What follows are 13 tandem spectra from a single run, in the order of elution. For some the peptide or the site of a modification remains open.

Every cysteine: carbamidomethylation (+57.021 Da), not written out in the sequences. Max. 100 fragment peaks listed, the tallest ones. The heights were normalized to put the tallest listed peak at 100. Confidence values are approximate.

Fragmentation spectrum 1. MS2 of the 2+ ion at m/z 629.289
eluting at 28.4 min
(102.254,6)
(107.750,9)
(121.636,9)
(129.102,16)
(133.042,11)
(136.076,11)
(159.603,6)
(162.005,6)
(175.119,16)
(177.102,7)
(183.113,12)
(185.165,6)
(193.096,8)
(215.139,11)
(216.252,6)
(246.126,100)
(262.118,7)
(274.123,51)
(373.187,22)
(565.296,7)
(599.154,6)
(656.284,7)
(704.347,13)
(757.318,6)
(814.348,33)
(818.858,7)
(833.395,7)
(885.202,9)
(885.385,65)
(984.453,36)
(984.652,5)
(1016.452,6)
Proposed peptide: CLVAGTSAYCR, 99%
Calculated mass: 1256.5642 Da; Intensity explained: 68%; Cleavages seen: 6 of 10; Protein's organism: Aspergillus brasiliensis; Observed mass: 1256.563 Da
What each peak is: 175.12 = y1, 656.28 = y5, 757.32 = y6, 814.35 = y7, 885.39 = y8, 984.45 = y9, 274.12 = b2, 373.19 = b3, 133.04 = a1, 246.13 = a2, 136.08 = immonium Y

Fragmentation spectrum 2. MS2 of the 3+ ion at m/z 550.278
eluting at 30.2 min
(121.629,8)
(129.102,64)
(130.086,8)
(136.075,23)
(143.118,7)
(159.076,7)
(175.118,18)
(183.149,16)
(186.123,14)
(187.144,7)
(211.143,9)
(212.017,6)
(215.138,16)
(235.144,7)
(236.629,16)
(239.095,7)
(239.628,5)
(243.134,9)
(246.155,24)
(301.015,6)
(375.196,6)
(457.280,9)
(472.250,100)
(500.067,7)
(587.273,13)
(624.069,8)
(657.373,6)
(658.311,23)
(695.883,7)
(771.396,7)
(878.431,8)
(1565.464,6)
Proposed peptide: LEKNYETLADPEAR, 99%
Calculated mass: 1647.8104 Da; Intensity explained: 55%; Cleavages seen: 8 of 13; Protein's organism: Aspergillus brasiliensis; Observed mass: 1647.812 Da
What each peak is: 175.12 = y1, 246.16 = y2, 375.20 = y3, 472.25 = y4, 236.63 = y4(2+), 587.27 = y5, 658.31 = y6, 771.40 = y7, 243.13 = b2, 878.43 = b7, 215.14 = a2, 136.08 = immonium Y

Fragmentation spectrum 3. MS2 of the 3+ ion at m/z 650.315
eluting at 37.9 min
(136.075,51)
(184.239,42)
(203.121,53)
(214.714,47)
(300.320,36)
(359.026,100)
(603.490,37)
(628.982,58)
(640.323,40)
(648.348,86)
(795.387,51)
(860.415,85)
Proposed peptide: RGLSAYM[Oxidation]FFANENREK, 60%; or other, 40%
Observed mass: 1947.923 Da
What each peak is: 860.42 = y7, 648.35 = b6, 795.39 = b7, 628.98 = parent-CH4SO(3+), 136.08 = immonium Y

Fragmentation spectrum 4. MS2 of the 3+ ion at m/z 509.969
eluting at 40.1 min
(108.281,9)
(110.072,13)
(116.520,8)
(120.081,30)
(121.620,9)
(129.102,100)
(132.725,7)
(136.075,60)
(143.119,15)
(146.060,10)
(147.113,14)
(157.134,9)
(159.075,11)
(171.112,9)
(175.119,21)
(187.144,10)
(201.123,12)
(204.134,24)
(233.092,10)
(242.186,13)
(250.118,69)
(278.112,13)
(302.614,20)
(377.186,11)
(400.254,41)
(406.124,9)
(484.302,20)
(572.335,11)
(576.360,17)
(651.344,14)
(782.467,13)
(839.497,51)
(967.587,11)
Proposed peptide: NYVALKGPLATPVGK, 99%
Calculated mass: 1526.8821 Da; Intensity explained: 69%; Cleavages seen: 9 of 14; Protein's organism: Aspergillus brasiliensis; Observed mass: 1526.885 Da
What each peak is: 147.11 = y1, 204.13 = y2, 400.25 = y4, 572.34 = y6, 782.47 = y8, 839.50 = y9, 967.59 = y10, 484.30 = y10(2+), 576.36 = y12(2+), 278.11 = b2, 129.10 = y1-H2O, 250.12 = a2, 143.12 = VA-CO internal, 171.11 = VA internal, 242.19 = LK internal, 136.08 = immonium Y

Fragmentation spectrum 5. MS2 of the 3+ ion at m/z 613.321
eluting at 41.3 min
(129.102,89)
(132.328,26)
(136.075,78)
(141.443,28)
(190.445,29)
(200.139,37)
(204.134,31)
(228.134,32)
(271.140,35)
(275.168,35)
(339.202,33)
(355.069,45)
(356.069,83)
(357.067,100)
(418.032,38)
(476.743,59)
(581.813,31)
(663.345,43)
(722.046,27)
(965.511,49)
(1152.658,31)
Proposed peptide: VNGIYEPIHGSAPDIAGK, 90%
Calculated mass: 1836.9370 Da; Intensity explained: 37%; Cleavages seen: 5 of 17; Protein's organism: Aspergillus brasiliensis; Observed mass: 1836.941 Da
What each peak is: 204.13 = y2, 275.17 = y3, 476.74 = y10(2+), 581.81 = y12(2+), 271.14 = b3, 129.10 = y1-H2O, 136.08 = immonium Y

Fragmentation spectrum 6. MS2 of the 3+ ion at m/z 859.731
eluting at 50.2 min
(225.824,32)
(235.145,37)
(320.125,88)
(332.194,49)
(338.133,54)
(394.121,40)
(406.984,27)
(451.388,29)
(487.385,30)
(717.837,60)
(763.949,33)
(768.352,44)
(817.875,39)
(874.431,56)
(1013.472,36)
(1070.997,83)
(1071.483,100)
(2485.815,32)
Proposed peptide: SSYVDYDLVTPGRNDEEAYANAK, 90%
Calculated mass: 2576.1667 Da; Intensity explained: 59%; Cleavages seen: 7 of 22; Protein's organism: Aspergillus brasiliensis; Observed mass: 2576.171 Da
What each peak is: 332.19 = y3, 717.84 = y13(2+), 768.35 = y14(2+), 874.43 = y16(2+), 1013.47 = y18(2+), 1071.00 = y19(2+), 338.13 = b3, 320.13 = b3-H2O, 394.12 = DYD internal

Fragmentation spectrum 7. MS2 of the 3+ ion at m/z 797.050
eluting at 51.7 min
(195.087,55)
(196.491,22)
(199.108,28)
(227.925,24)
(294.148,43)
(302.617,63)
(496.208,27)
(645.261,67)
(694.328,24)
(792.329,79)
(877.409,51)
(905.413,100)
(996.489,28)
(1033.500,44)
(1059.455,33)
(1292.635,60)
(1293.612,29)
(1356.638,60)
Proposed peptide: HGTEGYFIKPTVFTDVTSDM[Oxidation]K, 90%
Calculated mass: 2388.1308 Da; Intensity explained: 71%; Cleavages seen: 8 of 20; Protein's organism: Aspergillus brasiliensis; Observed mass: 2388.128 Da
What each peak is: 294.15 = y2, 496.21 = y4, 1059.46 = y9, 1356.64 = y12, 195.09 = b2, 645.26 = b6, 792.33 = b7, 905.41 = b8, 1033.50 = b9, 1292.64 = y12-CH4SO, 199.11 = PT internal

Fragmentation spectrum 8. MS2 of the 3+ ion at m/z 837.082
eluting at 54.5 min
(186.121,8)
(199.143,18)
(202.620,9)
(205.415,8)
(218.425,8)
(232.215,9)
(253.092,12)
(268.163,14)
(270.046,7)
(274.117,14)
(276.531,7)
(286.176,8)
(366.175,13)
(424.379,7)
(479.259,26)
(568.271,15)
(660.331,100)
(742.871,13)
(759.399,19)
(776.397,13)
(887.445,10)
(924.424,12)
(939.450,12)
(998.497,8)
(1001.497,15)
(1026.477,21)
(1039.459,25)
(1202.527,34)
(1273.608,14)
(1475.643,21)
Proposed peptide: HDILPEAYSPLGSQNQVPTTGER, 99%
Calculated mass: 2508.2245 Da; Intensity explained: 55%; Cleavages seen: 11 of 22; Protein's organism: Aspergillus brasiliensis; Observed mass: 2508.224 Da
What each peak is: 660.33 = y6, 759.40 = y7, 887.45 = y8, 1001.50 = y9, 1273.61 = y12, 253.09 = b2, 366.18 = b3, 479.26 = b4, 776.40 = b7, 939.45 = b8, 1026.48 = b9, 998.50 = a9, 268.16 = PLG internal

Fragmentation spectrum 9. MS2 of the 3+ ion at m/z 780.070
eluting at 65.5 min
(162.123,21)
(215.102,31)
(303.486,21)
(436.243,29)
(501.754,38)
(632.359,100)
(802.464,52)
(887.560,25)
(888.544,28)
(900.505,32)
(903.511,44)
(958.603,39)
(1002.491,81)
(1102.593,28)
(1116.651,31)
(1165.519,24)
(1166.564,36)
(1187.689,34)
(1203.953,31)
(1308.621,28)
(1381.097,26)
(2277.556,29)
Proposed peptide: FAGRNDLLDYAAQTGIPVTSTK, 90%
Calculated mass: 2337.1965 Da; Intensity explained: 46%; Cleavages seen: 6 of 21; Protein's organism: Aspergillus brasiliensis; Observed mass: 2337.188 Da
What each peak is: 436.24 = y4, 632.36 = y6, 802.46 = y8, 903.51 = y9, 1102.59 = y11, 1002.49 = b9, 501.75 = b9(2+)

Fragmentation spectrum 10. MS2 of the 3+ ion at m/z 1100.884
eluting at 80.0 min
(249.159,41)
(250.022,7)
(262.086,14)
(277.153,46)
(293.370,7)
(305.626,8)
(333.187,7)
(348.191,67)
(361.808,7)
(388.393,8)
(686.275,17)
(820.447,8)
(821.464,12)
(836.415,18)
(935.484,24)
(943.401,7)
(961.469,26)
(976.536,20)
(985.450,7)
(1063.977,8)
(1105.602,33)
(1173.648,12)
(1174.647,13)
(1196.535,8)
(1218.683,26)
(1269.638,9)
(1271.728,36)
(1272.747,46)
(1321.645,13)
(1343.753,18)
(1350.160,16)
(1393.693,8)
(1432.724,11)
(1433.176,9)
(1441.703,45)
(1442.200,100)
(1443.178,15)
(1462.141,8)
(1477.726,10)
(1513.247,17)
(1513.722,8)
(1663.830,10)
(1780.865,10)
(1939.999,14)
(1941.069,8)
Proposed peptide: YIAAPSGSQNDSAVFETSEKLGIVFVEQGTR, 90%
Calculated mass: 3299.6310 Da; Intensity explained: 53%; Cleavages seen: 10 of 30; Protein's organism: Aspergillus brasiliensis; Observed mass: 3299.630 Da
What each peak is: 333.19 = y3, 836.42 = y7, 935.48 = y8, 1105.60 = y10, 1218.68 = y11, 1940.00 = y17, 1441.70 = y27(2+), 277.15 = b2, 348.19 = b3, 1513.25 = b29(2+), 1432.72 = y27-H2O(2+), 1433.18 = y27-NH3(2+), 249.16 = a2, 1442.20 = y27(2+)+i

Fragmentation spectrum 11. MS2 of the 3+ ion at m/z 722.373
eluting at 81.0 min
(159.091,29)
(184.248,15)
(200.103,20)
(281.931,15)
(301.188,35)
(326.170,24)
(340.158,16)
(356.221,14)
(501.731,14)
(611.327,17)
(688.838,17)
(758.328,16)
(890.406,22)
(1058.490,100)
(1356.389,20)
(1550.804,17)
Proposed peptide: AGAIAPLDVWIPAGNTGMEPGK, 60%; or other, 40%
Observed mass: 2164.097 Da
What each peak is: 301.19 = y3, 890.41 = y9, 1058.49 = y11, 200.10 = b3, 326.17 = PLD internal, 159.09 = immonium W

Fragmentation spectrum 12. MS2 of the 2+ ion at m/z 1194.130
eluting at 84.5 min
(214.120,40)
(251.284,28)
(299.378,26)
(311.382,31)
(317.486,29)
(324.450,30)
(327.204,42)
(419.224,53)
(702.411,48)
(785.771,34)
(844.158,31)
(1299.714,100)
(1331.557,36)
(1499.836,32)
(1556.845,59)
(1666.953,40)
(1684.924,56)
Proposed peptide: NVLM[Oxidation]TGAGAGSIGAEVLQGLISGGAK, 90%
Calculated mass: 2386.2526 Da; Intensity explained: 60%; Cleavages seen: 8 of 25; Protein's organism: Aspergillus brasiliensis; Observed mass: 2386.245 Da
What each peak is: 419.22 = y5, 702.41 = y8, 1299.71 = y14, 1499.84 = y16, 1556.85 = y17, 1684.92 = y19, 214.12 = b2, 327.20 = b3

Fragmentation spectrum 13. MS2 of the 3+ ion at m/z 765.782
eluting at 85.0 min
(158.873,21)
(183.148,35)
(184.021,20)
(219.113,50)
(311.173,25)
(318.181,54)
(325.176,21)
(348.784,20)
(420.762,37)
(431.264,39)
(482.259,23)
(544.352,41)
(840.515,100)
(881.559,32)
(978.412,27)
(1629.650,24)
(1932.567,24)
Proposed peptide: AFVLIISNPVNSTVPIAAEVLK, 60%; or other, 40%
Observed mass: 2294.324 Da
What each peak is: 840.52 = y8, 420.76 = y8(2+), 219.11 = b2, 318.18 = b3, 431.26 = b4, 544.35 = b5, 311.17 = NPV internal, 482.26 = PIAAE internal

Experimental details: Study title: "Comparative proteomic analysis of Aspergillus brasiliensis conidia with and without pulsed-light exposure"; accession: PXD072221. The sample originates from Aspergillus brasiliensis CBS 101740. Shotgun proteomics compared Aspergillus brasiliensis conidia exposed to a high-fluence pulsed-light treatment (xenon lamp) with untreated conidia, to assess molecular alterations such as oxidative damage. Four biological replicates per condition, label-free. Proteins were proteolysed with trypsin. For these measurements the instrument was Q Exactive HF.